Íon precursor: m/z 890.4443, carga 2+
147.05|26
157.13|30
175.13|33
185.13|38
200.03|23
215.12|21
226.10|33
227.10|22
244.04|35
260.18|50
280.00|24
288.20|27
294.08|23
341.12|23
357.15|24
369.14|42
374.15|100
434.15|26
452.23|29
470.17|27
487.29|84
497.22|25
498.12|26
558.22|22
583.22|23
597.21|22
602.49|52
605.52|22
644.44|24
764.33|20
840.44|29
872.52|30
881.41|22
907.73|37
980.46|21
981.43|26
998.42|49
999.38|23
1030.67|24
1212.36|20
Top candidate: QAPSIATIGSTC[Trioxidation]DLNLK (confidence 85%)
Explained intensity: 45%
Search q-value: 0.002
Protein match: Filamin-C (FLNC, Q14315)
Protein positions: 2143-2159
Observed mass: 1778.874 Da
Fragment matches:
147.05|26 y1
157.13|30 unassigned
175.13|33 unassigned
185.13|38 unassigned
200.03|23 b2
215.12|21 unassigned
226.10|33 unassigned
227.10|22 unassigned
244.04|35 unassigned
260.18|50 y2
280.00|24 b3-NH3
288.20|27 unassigned
294.08|23 unassigned
341.12|23 unassigned
357.15|24 y3-NH3
369.14|42 unassigned
374.15|100 y3
434.15|26 unassigned
452.23|29 unassigned
470.17|27 unassigned
487.29|84 y4
497.22|25 b5
498.12|26 unassigned
558.22|22 unassigned
583.22|23 unassigned
597.21|22 unassigned
602.49|52 y5
605.52|22 unassigned
644.44|24 unassigned
764.33|20 b8-H2O
840.44|29 unassigned
872.52|30 unassigned
881.41|22 parent-H2O^2
907.73|37 unassigned
980.46|21 y9-H2O
981.43|26 y9-NH3
998.42|49 y9
999.38|23 y9 13C
1030.67|24 unassigned
1212.36|20 unassigned

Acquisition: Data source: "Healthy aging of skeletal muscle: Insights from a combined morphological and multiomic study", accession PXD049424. Species: Homo sapiens. Conditions of this sample: material: skeletal muscle biopsy; clinical group: healthy (no neuromuscular disorder); extract: whole tissue protein lysate, tryptic digest. Enzymatic digestion was performed using trypsin. Fragmentation by HCD; spectra measured on Orbitrap Fusion Lumos. Expect fragment mass errors of up to 0.5 m/z.